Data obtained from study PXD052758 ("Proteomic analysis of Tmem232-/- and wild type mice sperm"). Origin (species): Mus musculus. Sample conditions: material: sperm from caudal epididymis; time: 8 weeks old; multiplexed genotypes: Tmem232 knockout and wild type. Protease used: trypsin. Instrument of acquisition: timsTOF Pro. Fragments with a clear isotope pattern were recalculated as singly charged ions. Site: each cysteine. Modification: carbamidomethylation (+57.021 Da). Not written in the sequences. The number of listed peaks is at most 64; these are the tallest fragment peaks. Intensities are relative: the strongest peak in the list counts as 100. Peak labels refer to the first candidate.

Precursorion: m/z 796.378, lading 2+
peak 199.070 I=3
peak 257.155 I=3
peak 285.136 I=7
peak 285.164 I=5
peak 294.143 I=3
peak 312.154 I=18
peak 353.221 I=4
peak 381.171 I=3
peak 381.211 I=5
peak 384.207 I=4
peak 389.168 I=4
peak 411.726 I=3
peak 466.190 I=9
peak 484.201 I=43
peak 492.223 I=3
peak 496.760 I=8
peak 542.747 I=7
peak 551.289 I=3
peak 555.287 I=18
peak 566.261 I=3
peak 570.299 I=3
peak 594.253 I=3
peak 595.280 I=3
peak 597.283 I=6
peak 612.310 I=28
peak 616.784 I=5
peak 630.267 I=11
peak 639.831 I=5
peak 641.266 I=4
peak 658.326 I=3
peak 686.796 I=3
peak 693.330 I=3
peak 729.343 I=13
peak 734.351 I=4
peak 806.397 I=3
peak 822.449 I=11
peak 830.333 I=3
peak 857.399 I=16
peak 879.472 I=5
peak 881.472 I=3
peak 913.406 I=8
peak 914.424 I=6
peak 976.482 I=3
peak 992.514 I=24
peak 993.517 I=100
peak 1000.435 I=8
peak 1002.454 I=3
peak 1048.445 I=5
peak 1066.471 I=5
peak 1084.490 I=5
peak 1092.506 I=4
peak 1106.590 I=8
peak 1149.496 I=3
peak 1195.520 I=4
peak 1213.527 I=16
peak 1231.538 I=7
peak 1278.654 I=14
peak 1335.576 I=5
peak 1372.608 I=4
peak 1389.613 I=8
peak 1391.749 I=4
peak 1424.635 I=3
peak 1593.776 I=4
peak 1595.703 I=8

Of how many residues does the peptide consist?
The peptide is 15 residues long.

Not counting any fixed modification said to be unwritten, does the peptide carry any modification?
None to report.

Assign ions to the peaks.
285.136 b2, 384.207 b3, 492.223 b9-H2O^2, 542.747 b10-H2O^2, 630.267 b5, 686.796 b13-NH3^2, 729.343 b6, 857.399 b7, 914.424 b8, 1084.490 b10-H2O, 1213.527 b11-H2O, 1231.538 b11, 1372.608 b13-NH3, 1389.613 b13

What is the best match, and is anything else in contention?
FHVMDVQGSTEASAI
Certainty: near certain, 99%

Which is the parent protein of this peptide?
Protein disulfide-isomerase A4 (Pdia4, P08003), residues 364 to 378.

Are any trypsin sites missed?
There are none.

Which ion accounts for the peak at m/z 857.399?
Identity of m/z 857.399: b7 - the first 7 residues (FHVMDVQ), charge 1+.